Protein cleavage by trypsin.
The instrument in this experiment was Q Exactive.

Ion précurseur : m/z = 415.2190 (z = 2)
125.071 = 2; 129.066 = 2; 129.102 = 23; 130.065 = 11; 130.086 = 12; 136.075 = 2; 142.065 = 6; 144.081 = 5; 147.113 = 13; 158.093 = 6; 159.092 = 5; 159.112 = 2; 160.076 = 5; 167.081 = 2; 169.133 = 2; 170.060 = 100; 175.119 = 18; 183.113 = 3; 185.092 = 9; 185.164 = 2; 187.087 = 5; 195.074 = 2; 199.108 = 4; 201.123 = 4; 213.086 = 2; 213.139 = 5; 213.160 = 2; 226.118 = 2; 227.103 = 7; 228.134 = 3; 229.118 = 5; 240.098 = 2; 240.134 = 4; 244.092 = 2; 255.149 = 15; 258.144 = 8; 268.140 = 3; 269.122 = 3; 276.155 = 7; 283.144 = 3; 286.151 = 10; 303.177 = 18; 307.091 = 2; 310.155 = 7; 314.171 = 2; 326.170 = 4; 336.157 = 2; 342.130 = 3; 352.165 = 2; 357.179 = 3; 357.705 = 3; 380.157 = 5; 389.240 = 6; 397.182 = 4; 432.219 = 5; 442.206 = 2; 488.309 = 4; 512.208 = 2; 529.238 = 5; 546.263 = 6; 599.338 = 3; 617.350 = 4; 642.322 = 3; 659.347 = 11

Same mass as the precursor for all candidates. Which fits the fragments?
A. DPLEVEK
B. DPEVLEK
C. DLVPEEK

Answer: B

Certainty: very strong, 99%
Marked peaks: y1-H2O at 129.102, y1-NH3 at 130.086, y1 at 147.113, a2 at 185.092, b2-H2O at 195.074, b2 at 213.086, y2-H2O at 258.144, y2 at 276.155, b3 at 342.130, y6++ at 357.705, y3 at 389.240, y4 at 488.309, y5-H2O at 599.338, y5 at 617.350